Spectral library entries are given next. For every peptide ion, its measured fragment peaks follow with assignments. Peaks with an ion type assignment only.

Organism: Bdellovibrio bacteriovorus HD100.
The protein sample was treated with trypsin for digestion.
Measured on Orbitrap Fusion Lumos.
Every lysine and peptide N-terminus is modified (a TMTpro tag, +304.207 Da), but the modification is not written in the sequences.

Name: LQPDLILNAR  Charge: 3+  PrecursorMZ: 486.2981
(213.086, 27) internal PD
(305.214, 22) intact tag
(360.200, 26) y3
(390.302, 31) a1
(418.298, 80) b1
(473.283, 100) y4
(546.357, 97) b2
(586.366, 41) y5
(699.451, 31) y6
(758.437, 43) b4
(814.477, 25) y7
(911.530, 33) y8
Confidence: highly likely
Other candidates: IQPDLILNAR [less likely]